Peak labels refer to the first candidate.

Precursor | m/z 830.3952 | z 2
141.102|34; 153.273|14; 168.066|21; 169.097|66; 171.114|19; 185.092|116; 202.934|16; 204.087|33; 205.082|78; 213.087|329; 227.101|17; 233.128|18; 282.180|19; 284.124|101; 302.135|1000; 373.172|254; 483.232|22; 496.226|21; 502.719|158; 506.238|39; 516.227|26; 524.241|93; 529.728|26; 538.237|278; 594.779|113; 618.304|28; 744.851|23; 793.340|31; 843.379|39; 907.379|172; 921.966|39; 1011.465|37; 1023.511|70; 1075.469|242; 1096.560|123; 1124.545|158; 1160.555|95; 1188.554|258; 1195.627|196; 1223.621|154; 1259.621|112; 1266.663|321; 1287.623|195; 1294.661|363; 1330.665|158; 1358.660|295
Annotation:
205.082 → y2
302.135 → y3
373.172 → y4
483.232 → b3
793.340 → b5
907.379 → b6
502.719 → b7^2
1075.469 → b8
538.237 → b8^2
1188.554 → b9
594.779 → b9^2
1287.623 → b10
1358.660 → b11
284.124 → y3-18
843.379 → b6-64
1011.465 → b8-64
529.728 → b8-17^2
1223.621 → b10-64
1294.661 → b11-64
1160.555 → a9
1259.621 → a10
1330.665 → a11
141.102 → internal PA-28
169.097 → internal PA
171.114 → internal VA
185.092 → internal PD-28
213.087 → internal PD
282.180 → internal PAI
Best match: YYRYM(+15.99)NPAIVAPDA
Conf.: 99%
Alternatives: none
Mods: oxidation on M5; Theoretical neutral mass: 1658.7763 Da; Bonds covered: 9 of 13; Organism: Mus musculus; Measured neutral mass: 1658.776 Da

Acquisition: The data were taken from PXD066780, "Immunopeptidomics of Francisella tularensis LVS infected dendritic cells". Enzyme: none (no digestion step). Spectrometer: Q Exactive.